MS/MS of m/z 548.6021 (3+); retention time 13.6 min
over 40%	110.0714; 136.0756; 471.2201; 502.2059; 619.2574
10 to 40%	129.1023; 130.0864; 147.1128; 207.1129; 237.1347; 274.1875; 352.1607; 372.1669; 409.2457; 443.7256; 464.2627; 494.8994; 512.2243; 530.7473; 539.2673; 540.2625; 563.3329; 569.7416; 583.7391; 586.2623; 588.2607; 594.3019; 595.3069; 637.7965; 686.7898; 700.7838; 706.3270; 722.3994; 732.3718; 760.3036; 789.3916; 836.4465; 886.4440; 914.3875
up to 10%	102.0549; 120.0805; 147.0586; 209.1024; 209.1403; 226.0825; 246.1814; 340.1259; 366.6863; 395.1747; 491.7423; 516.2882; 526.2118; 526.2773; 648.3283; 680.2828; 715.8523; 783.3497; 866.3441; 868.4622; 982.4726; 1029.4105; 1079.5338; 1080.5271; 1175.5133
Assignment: ENNVDVHNPVHDVR
Probability correct: 0.75
Close rivals: other 0.25
Assigned peaks: 110.0714 = immonium H, 274.1875 = y2, 722.3994 = y6, 594.3019 = y10^2+, 836.4465 = y7, 526.2773 = y4, 226.0825 = b2-18, 340.1259 = b3-18, 102.0549 = a1

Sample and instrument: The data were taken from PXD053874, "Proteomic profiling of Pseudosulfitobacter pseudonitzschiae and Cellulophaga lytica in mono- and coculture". The study covers Cellulophaga lytica and Pseudosulfitobacter pseudonitzschiae. Conditions of this sample: material: cells from agar colonies; medium: RMAR agar (1.2% agar). Digest: trypsin. The instrument in this experiment was Orbitrap Exploris 480; ions were fragmented by HCD.